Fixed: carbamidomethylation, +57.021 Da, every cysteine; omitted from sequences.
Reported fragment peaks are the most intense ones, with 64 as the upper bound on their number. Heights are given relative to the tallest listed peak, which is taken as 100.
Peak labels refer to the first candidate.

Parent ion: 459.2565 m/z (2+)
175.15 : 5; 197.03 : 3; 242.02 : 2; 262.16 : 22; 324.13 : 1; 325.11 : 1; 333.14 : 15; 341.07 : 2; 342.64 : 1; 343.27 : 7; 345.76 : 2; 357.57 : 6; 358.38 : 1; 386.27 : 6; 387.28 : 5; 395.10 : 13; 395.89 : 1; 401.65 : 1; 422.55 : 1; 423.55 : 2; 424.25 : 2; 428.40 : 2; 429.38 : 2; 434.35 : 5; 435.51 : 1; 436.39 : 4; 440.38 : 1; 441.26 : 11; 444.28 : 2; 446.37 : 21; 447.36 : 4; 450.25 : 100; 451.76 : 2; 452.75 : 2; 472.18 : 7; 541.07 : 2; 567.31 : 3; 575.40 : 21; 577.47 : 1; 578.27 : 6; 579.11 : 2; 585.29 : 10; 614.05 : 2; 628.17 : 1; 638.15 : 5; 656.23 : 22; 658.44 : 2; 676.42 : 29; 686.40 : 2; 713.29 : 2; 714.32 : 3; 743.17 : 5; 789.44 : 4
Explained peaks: y1 175.15; y2 262.16; y3 333.14; y4 446.37; y5 575.40; y6 676.42; y7 789.44; y7^2+ 395.10; b3 242.02; b4 343.27; b5 472.18; b6 585.29; b7 656.23; y4-NH3 429.38; b6-H2O 567.31; prec-H2O^2+ 450.25; y4 isotope 447.36
Putative peptide: GALTEIASR
ID confidence: 0.99
Mods: none
Chemical formula: C38H68N12O14
Precursor error: +0.7 ppm
Share of listed intensity explained: 75%
Bond coverage: 7 of 8
Order taken from the database: G1-A2

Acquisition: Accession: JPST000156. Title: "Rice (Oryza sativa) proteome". Material from Oryza sativa was analysed. Conditions of this sample: material: undifferentiated cultured cells; extract: tryptic digest; fraction: IEF fraction 4. Digested with trypsin. Which instrument? LTQ Orbitrap. The fragment scans are low resolution (about ±0.5 m/z).